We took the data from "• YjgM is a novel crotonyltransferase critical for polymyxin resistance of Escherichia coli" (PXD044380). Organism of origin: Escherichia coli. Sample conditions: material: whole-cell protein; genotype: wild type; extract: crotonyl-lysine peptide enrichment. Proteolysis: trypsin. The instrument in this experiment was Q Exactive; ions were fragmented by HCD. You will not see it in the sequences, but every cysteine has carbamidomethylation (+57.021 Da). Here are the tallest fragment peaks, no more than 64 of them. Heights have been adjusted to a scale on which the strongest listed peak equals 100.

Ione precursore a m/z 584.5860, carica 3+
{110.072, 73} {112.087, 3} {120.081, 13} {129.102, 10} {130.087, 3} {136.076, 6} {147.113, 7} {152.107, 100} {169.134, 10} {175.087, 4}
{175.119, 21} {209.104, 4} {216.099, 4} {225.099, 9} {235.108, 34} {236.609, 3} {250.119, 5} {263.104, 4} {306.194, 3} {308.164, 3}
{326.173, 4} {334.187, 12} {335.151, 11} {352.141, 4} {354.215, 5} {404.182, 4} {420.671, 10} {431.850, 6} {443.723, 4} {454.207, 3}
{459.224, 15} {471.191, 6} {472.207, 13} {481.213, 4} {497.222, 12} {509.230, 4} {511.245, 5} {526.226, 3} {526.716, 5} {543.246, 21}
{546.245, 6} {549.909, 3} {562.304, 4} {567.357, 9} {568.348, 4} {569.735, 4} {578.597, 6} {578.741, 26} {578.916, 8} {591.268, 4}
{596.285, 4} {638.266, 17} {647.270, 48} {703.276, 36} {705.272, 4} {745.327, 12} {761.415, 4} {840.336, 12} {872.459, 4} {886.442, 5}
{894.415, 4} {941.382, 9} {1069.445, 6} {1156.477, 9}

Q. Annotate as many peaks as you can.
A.
y1 +R: 175.119
y2 +C: 335.151
y3 +H: 472.207
y3++: 236.609
y4 +A: 543.246
y5 +C: 703.276
y5++: 352.141
y6 +H: 840.336
y6++: 420.671
y7 +T: 941.382
y7++: 471.191
y8 +Q: 1069.445
y9 +S: 1156.477
y9++: 578.741
y10++ +H: 647.270
y10+++: 431.850
y11++ +K(+68.03): 745.327
y11+++: 497.222
y12+++ +F: 546.245
b2 +DF: 263.104
b3 +K(+68.03): 459.224
b4 +H: 596.285
y4-NH3: 526.226
y8-NH3++: 526.716
y9-H2O++: 569.735
y10-H2O++: 638.266
b7-H2O: 894.415
a2: 235.108
precursor-NH3+++: 578.916
internal AH: 209.104
internal SQ: 216.099
internal HS: 225.099
internal K(+68.03)H-CO: 306.194
internal K(+68.03)H: 334.187
internal HSQT: 454.207
H immonium: 110.072
R-NH3 immonium: 112.087
F immonium: 120.081

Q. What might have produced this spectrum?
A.
* DFK(+68.03)HSQTHCAHCR: very strong, 99%